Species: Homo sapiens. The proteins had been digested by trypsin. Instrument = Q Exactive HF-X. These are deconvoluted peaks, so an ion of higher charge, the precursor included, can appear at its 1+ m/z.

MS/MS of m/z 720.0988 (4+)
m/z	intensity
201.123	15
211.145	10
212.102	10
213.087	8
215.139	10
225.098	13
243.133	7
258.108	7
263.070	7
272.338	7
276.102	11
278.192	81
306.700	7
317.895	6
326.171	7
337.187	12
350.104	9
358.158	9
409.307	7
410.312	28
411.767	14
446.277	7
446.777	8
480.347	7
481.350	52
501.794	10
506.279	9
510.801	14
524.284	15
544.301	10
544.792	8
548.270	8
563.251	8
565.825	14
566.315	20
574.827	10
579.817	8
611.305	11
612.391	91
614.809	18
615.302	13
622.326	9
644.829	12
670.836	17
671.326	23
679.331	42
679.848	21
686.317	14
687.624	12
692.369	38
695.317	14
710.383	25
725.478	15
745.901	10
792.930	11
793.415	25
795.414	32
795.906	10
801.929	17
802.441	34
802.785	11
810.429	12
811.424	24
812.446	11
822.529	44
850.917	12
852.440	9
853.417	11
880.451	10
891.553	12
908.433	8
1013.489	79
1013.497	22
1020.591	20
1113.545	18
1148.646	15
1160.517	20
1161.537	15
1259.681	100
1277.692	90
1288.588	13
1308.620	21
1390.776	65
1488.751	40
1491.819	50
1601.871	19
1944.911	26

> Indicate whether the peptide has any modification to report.
Reportable modification: yes; oxidation on M11, phosphorylation on S18, a SILAC label on K23 and a heavy SILAC label on R25.

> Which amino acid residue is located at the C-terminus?
R, arginine.

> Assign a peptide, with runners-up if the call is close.
1) SVISHSVTSDM[+15.9949]QTIEQES[+79.9663]PIMAK[+4.0251]PR[+6.0201] - 0.99

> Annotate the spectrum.
278.192: y2 +PR[+6.0201], 410.312: y3 +K[+4.0251], 481.350: y4 +A, 612.391: y5 +M, 306.700: y5^2, 725.478: y6 +I, 822.529: y7 +P, 411.767: y7^2, 1488.751: y12, 795.414: y13^2 +T, 524.284: b5, 710.383: b7 +SV, 811.424: b8 +T, 1013.489: b10 +SD, 1160.517: b11 +M[+15.9949], 1288.588: b12 +Q, 695.317: b13^2 +T, 891.553: y8-H3PO4, 446.277: y8-H3PO4^2, 1020.591: y9-H3PO4, 510.801: y9-H3PO4^2, 1148.646: y10-H3PO4, 574.827: y10-H3PO4^2, 614.809: y10-H2O^2, 615.302: y10-NH3^2, 1277.692: y11-H3PO4, 679.331: y11-H2O^2, 1390.776: y12-H3PO4, 1491.819: y13-H3PO4, 850.917: y14-NH3^2, 506.279: b5-H2O, 692.369: b7-H2O, 793.415: b8-H2O, 880.451: b9-H2O, 686.317: b13-H2O^2, 201.123: internal-IS, 211.145: internal-PI, 215.139: internal-TI, 225.098: internal-SH, 243.133: internal-IE, 258.108: internal-EQ, 263.070: internal-DM[+15.9949], 276.102: internal-M[+15.9949]Q, 350.104: internal-SDM[+15.9949]

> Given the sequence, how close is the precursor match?
The mass error is -1.2 ppm, as the calculated m/z is 720.0996.